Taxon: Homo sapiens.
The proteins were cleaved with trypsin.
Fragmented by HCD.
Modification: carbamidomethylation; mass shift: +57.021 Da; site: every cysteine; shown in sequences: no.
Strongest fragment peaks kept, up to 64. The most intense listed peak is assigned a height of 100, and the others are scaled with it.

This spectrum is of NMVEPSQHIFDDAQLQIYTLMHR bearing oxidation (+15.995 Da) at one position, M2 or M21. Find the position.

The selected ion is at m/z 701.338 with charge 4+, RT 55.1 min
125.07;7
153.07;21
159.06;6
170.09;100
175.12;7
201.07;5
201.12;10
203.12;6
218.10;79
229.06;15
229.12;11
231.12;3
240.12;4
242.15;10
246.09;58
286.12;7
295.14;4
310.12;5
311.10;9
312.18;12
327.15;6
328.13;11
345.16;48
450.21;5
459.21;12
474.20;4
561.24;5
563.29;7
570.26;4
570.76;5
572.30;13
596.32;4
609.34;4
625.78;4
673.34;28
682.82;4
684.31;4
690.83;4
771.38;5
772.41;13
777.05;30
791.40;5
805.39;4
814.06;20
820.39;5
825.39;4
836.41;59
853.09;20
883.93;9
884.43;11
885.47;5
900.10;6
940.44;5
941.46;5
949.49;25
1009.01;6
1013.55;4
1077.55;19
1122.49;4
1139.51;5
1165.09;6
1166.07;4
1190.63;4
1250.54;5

With the modification at M21, the peptide reads NMVEPSQHIFDDAQLQIYTLM(+15.99)HR. Judged by b2 at 246.09, b3 at 345.16 and y6 at 836.41, the fit is to M21 and not to M2.

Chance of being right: 0.99
Interpreted peaks: y1 at 175.12 | VE-28 internal at 201.12 | MV-28 internal at 203.12 | a2 at 218.10 | b2-17 at 229.06 | VE internal at 229.12 | MV internal at 231.12 | QL internal at 242.15 | b2 at 246.09 | y2 at 312.18 | b3-18 at 327.15 | b3-17 at 328.13 | b3 at 345.16 | PSQH internal at 450.21 | y3 at 459.21 | b4 at 474.20 | PSQHI internal at 563.29 | y4 at 572.30 | y5-64 at 609.34 | y5 at 673.34 | y6-64 at 772.41 | y19^3 at 777.05 | y6 at 836.41 | y21^3 at 853.09 | y14^2 at 883.93 | y14^2+i at 884.43 | y7 at 949.49 | y8-64 at 1013.55 | y8 at 1077.55 | y9 at 1190.63